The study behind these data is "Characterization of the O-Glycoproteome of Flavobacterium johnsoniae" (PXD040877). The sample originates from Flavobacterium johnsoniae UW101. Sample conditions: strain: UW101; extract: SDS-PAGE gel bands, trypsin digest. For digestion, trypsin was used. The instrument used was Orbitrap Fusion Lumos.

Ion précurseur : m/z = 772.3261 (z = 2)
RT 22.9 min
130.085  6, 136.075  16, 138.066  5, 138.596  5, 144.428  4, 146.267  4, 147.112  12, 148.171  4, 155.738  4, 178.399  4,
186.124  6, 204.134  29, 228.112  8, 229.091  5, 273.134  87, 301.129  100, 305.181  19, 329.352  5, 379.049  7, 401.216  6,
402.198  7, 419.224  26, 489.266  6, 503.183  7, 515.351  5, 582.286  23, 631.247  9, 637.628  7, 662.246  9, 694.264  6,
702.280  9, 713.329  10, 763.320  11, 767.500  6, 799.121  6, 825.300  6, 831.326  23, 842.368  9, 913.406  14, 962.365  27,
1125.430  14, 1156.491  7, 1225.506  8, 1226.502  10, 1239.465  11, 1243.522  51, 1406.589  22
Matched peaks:
m/z 147.112: y1
m/z 204.134: y2
m/z 305.181: y3
m/z 419.224: y4
m/z 582.286: y5
m/z 713.329: y6
m/z 842.368: y7
m/z 913.406: y8
m/z 1156.491: y10
m/z 1243.522: y11
m/z 1406.589: y12
m/z 301.129: b2
m/z 503.183: b4
m/z 631.247: b5
m/z 702.280: b6
m/z 831.326: b7
m/z 962.365: b8
m/z 1125.430: b9
m/z 1239.465: b10
m/z 130.085: y1-NH3
m/z 186.124: y2-H2O
m/z 401.216: y4-H2O
m/z 402.198: y4-NH3
m/z 1225.506: y11-H2O
m/z 1226.502: y11-NH3
m/z 662.246: b11-NH3^2
m/z 273.134: a2
m/z 763.320: p-H2O^2
m/z 136.075: immonium Y
Ranked matches:
- HYSDQAEMYNTGK | 0.99
Mods: none | Chemical formula: C65H94N18O24S | Explained intensity: 86% | Cleavages seen: 12 of 12 | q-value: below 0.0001 | Protein's organism: Flavobacterium johnsoniae | Order taken from the database: none